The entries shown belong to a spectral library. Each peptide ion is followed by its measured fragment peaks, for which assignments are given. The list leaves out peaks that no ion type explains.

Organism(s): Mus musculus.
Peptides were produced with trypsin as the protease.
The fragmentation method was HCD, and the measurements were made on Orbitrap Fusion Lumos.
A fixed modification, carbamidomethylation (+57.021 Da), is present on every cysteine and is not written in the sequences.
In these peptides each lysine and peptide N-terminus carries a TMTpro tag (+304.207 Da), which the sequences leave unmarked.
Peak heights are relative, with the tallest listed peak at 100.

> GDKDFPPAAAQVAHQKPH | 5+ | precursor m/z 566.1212
(110.071 5) immonium H,
(120.081 19) immonium F,
(156.077 4) y1+,
(235.119 4) y2-H2O+,
(253.129 11) y2+,
(266.150 5) PPA internal,
(305.214 10) whole tag,
(337.187 3) PPAA internal,
(362.236 5) b1+,
(455.286 8) b3++,
(475.778 5) y5++,
(477.263 3) b2+,
(511.296 6) y6++,
(512.799 100) b4++,
(530.362 4) KP internal,
(552.648 5) y13+++,
(560.831 4) y7++,
(561.367 4) QK internal,
(586.333 98) b5++,
(616.349 6) y8-NH3++,
(624.859 3) y8++,
(634.859 3) b6++,
(660.378 6) y9++,
(685.432 4) y3+,
(695.896 6) y10++,
(718.905 6) b8++,
(731.417 6) y11++,
(779.942 23) y12++,
(813.489 4) y4+,
(828.467 3) y13++,
(950.549 5) y5+,
(1021.586 3) y6+
Reliability: very high, 99%

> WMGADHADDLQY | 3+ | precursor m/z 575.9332
(110.071 21) immonium H,
(136.076 45) immonium Y,
(159.092 4) immonium W,
(182.081 34) y1+,
(292.129 6) y2-H2O+,
(293.113 12) y2-NH3+,
(302.098 3) ADD internal,
(305.214 11) whole tag,
(324.130 3) ADH internal,
(439.157 9) DHAD internal,
(491.294 8) b1+,
(501.743 24) b6++,
(537.261 7) b7++,
(594.775 22) b8++,
(622.334 5) b2+,
(643.283 11) b9-H2O++,
(652.288 100) b9++,
(679.355 5) b3+,
(708.832 3) b10++,
(750.392 6) b4+,
(865.418 35) b5+
Reliability: very high, 99%

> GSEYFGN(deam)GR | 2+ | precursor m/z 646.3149
(112.087 3) immonium R-NH3,
(120.081 4) immonium F,
(136.076 5) immonium Y,
(158.092 5) y1-NH3+,
(175.119 12) y1+,
(215.114 5) y2-NH3+,
(232.140 100) y2+,
(305.214 10) whole tag,
(329.157 7) y3-H2O+,
(330.141 2) y3-NH3+,
(347.167 5) y3+,
(362.236 3) b1+,
(387.162 3) y4-NH3+,
(404.188 3) y4+,
(449.268 3) b2+,
(578.309 11) b3+,
(713.378 3) a4+,
(714.319 8) y6+,
(741.372 12) b4+,
(860.445 3) a5+,
(888.441 3) b5+,
(945.463 3) b6+,
(1060.489 12) b7+
Reliability: very high, 99%

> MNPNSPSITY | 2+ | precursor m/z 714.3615
(136.075 8) immonium Y,
(182.081 16) y1+,
(280.165 13) PSI-H2O internal,
(283.128 22) y2+,
(298.176 8) PSI internal,
(305.214 26) whole tag,
(399.223 8) PSIT internal,
(436.254 28) b1+,
(550.297 100) b2+,
(733.398 6) a4+,
(761.393 36) b4+,
(820.430 14) a5+,
(830.414 14) b5-H2O+,
(848.425 37) b5+,
(1014.498 13) b7-H2O+,
(1032.509 11) b7+
Reliability: very high, 99%